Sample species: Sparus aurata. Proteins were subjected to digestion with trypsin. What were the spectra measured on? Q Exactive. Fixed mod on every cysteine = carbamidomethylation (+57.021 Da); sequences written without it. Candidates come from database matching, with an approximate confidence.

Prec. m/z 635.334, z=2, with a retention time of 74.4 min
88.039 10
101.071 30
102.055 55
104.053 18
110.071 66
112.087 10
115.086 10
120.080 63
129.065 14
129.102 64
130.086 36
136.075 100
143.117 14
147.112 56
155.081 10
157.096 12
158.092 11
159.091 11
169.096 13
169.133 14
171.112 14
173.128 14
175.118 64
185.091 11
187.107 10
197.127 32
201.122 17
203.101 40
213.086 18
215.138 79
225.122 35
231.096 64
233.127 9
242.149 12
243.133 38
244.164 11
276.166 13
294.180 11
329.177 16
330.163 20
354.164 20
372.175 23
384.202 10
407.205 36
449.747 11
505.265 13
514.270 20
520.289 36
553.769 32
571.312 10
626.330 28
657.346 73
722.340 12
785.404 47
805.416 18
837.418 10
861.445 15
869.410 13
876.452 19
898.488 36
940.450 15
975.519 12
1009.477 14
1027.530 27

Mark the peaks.
imm. Q (101.071) | a1 (102.055) | imm. M (104.053) | imm. H (110.071) | imm. R-NH3 (112.087) | y1-NH3 (158.092) | y1 (175.118) | a2 (215.138) | b2-H2O (225.122) | internal-LQ (242.149) | b2 (243.133) | y2 (276.166) | y5++ (329.177) | b3-H2O (354.164) | b3 (372.175) | y6-H2O++ (384.202) | y3 (407.205) | y7++ (449.747) | y8-H2O++ (505.265) | y8++ (514.270) | y4 (520.289) | p-H2O++ (626.330) | y5 (657.346) | y6 (785.404) | y7 (898.488) | y8 (1027.530)

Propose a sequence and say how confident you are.
ELELQHIMTR
Certainty: 0.99
Also possible: nothing close

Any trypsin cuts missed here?
Zero missed sites.

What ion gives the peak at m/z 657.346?
Ion: y5. m/z: 657.346. Corresponds to the last 5 residues (HIMTR), charge 1+.